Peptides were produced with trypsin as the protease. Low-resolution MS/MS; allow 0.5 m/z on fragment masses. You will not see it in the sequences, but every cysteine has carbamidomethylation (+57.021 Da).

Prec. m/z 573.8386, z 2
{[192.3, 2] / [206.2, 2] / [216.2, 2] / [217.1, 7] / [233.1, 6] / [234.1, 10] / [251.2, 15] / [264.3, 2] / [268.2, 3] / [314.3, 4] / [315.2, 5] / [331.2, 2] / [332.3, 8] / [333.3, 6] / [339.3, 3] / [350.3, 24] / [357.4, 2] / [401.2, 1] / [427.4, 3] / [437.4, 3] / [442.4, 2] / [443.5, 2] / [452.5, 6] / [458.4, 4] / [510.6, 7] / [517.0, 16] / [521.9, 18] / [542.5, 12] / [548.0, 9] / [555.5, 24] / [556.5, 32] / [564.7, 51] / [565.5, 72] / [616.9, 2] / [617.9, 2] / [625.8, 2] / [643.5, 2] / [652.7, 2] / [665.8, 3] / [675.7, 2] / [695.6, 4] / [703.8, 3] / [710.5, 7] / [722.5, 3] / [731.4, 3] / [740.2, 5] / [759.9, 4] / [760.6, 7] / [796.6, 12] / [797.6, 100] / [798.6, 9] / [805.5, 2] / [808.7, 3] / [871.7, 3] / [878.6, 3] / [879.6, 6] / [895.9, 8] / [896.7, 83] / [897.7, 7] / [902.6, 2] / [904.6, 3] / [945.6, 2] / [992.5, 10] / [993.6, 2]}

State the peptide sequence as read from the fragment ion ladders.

Precursor m/z = 573.8386, charge = 2+, neutral mass = 1145.663 Da.

For the y series, read from the C-terminus and start from water plus a proton (19.018):
y 268.2: +249.2 = a stretch of undetermined residues
y 339.3: +71.1 = A
y 452.5: +113.2 = L/I
y 710.5: +258.0 = a gap consistent with E + E
y 797.6: +87.1 = S
y 896.7: +99.1 = V
Last y ion to whole peptide (MH+): 250.0 = a gap that fits H + L/I, or S + Y (order open)

b ions read from the N-terminal end; the starting point is a proton (1.007):
b2 251.2: +250.2 = a gap that fits H + L/I, or S + Y (order open)
b3 350.3: +99.1 = V
b4 437.4: +87.1 = S
b6 695.6: +258.2 = a gap consistent with E + E
b 992.5: +296.9 = a gap that fits C(+57.02) + H (order open)
Delta (MH+ - H2O - last b): 136.2 = a stretch of undetermined residues

From b 992.5, y 268.2 and the neutral mass: 113.0 = L/I

These singly charged ions give only part of the sequence: [gap 250.2]VS[gap 258.2]LAL[gap 136.2]. L stands for leucine or isoleucine, which have the same mass.

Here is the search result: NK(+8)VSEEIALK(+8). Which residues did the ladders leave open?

Gap 250.2 -> NK(+8) (250.152)
Gap 258.2 -> EE (258.085)
Gap 136.2 -> K(+8) (136.109)
The peptide's calculated mass is 1145.663 Da.

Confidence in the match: confident
Peak labels:
y7 797.6
y8 896.7
precursor-H2O++ 564.7
b3 350.3
y9++ 517.0
b2 251.2
b9 992.5
b2-NH3 234.1
y7 iso1 798.6
b3-H2O 332.3
y6 710.5
y8 iso1 897.7
b2-H2O 233.1
y4 452.5
b6 695.6
y2 268.2
b4 437.4
y3 339.3
y8-H2O 878.6
b9 iso1 993.6